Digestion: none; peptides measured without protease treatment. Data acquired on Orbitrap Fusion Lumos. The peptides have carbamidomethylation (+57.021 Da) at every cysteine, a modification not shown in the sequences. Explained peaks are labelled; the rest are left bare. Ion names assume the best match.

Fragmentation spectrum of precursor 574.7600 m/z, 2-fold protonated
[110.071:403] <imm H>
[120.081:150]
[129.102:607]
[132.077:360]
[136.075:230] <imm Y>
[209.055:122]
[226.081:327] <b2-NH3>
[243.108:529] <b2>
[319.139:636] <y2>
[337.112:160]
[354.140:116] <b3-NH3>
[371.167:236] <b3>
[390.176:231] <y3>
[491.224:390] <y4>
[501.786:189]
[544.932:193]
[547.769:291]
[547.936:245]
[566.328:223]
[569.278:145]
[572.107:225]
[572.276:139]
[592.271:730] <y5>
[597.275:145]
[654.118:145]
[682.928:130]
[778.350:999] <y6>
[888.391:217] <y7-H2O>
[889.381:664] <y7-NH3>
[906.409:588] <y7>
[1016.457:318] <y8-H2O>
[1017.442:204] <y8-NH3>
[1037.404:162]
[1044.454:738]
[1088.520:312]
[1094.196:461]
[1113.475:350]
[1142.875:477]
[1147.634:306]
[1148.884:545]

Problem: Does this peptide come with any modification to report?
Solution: None to report.

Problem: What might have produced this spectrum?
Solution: NQQWTTAHY - almost certain, 99%

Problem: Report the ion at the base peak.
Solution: The m/z 778.350 peak is y6, meaning the last 6 residues (WTTAHY), charge 1+.

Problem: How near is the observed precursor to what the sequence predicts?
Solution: m/z calculated: 574.7596. Resulting error: +0.7 ppm.